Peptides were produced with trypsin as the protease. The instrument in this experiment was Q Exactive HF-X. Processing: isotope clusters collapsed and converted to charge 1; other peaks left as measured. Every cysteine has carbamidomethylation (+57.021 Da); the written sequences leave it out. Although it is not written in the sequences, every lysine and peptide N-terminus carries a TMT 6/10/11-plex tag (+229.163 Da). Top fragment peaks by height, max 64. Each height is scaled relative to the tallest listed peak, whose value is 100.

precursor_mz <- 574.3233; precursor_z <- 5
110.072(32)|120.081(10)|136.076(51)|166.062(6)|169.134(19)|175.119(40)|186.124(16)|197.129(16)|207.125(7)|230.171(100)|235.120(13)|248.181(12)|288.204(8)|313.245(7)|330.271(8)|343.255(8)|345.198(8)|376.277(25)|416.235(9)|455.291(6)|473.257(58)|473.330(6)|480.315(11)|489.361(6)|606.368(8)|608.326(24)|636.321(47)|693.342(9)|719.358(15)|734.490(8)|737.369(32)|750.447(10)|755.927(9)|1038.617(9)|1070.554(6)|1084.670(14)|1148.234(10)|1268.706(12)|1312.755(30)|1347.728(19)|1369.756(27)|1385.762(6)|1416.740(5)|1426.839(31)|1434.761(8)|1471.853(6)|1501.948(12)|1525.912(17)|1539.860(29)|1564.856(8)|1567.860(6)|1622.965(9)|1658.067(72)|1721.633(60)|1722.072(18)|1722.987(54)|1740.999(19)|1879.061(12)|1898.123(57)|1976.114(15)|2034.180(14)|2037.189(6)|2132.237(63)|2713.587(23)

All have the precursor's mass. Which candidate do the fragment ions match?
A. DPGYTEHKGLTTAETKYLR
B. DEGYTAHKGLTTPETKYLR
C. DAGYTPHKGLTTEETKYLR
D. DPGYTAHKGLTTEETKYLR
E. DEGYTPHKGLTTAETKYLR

Answer: C
For the b and y ions, the match counts are 5 for A, 6 for B, 14 for C, 10 for D and 5 for E.

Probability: 99%
Fragment ions:
ion	m/z
y1	175.119
y2	288.204
y5++	455.291
y6	1038.617
y8	1268.706
y9	1369.756
y11	1539.860
y13	2034.180
b1	345.198
b2	416.235
b3	473.257
b4	636.321
b5	737.369
b9	1385.762
b5-H2O	719.358
a4	608.326
immonium H	110.072
immonium Y	136.076
whole tag	230.171